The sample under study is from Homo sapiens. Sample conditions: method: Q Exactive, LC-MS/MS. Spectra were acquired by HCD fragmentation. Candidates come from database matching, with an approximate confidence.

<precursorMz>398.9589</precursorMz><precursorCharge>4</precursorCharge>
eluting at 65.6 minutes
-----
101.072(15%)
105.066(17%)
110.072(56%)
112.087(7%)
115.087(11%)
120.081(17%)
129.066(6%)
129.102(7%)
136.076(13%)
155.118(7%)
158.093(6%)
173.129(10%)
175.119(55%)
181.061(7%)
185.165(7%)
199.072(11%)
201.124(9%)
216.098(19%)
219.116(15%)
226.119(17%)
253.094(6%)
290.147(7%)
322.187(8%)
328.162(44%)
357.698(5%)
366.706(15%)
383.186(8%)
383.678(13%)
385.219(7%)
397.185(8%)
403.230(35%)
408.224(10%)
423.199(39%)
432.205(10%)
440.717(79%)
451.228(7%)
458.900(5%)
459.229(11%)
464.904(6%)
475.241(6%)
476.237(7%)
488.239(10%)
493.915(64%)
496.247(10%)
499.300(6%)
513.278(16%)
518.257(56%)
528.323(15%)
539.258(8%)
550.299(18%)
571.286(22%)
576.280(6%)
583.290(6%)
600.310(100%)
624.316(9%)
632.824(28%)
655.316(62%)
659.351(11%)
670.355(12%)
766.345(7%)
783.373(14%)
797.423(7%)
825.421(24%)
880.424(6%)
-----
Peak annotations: 175.119 = y1 +R; 290.147 = y2 +D; 403.230 = y3 +L; 518.257 = y4 +D; 655.316 = y5 +H; 328.162 = y5++; 783.373 = y6 +Q; 880.424 = y7 +P; 440.717 = y7++; 576.280 = y9++ +RD; 632.824 = y10++ +L; 464.904 = y11+++ +Q; 493.915 = y12+++ +S; 201.124 = b2 +LS; 158.093 = y1-NH3; 385.219 = y3-H2O; 766.345 = y6-NH3; 383.186 = y6-H2O++; 383.678 = y6-NH3++; 432.205 = y7-NH3++; 624.316 = y10-NH3++; 173.129 = a2; 216.098 = SQ internal; 226.119 = PQ internal; 253.094 = HD internal; 513.278 = QLRD internal; 101.072 = Q immonium; 110.072 = H immonium; 112.087 = R-NH3 immonium
Proposed sequence: LSQLRDPQHDLDR
Est. probability: 99%
Calculated mass: 1591.8067 Da; Mass error: -0.1 ppm; Matched intensity: 58%; Order not shown by the fragments: R5-D6